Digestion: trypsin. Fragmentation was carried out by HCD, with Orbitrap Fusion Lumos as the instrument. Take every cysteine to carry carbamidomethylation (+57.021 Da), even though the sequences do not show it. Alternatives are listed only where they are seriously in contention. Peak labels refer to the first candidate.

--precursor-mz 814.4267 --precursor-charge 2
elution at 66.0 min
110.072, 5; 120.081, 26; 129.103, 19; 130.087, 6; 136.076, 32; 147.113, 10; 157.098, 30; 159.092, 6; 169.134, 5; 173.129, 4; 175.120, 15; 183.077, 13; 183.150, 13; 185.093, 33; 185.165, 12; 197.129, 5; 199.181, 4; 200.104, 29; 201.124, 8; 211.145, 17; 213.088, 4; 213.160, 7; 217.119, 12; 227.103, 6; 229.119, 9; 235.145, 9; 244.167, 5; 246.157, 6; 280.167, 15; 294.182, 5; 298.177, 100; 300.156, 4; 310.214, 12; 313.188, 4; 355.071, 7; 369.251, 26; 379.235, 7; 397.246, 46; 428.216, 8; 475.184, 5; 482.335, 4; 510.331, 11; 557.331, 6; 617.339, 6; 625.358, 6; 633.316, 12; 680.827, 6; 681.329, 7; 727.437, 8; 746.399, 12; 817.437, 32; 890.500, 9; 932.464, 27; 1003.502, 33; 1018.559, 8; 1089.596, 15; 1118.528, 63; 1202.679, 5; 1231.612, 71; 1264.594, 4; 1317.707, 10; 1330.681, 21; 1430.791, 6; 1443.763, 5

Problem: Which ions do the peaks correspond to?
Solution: 175.120 -> y1 +R | 246.157 -> y2 +A | 633.316 -> y5 +NCI | 746.399 -> y6 +L | 817.437 -> y7 +A | 932.464 -> y8 +D | 1003.502 -> y9 +A | 1118.528 -> y10 +D | 1231.612 -> y11 +L | 1330.681 -> y12 +V | 1443.763 -> y13 +L | 185.093 -> b2 +SP | 298.177 -> b3 +L | 397.246 -> b4 +V | 510.331 -> b5 +L | 625.358 -> b6 +D | 280.167 -> b3-H2O | 379.235 -> b4-H2O | 157.098 -> a2 | 369.251 -> a4 | 482.335 -> a5 | 183.150 -> int. PL-CO | 185.165 -> int. LV-CO | 201.124 -> int. LD-CO | 211.145 -> int. PL | 213.160 -> int. LV | 229.119 -> int. LD | 300.156 -> int. LDA | 310.214 -> int. PLV

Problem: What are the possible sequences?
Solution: SPLVLDADALNCIAR (confidence 99%)

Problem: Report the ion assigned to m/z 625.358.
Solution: Peak m/z 625.358 -> b6: the first 6 residues (SPLVLD), charge 1+.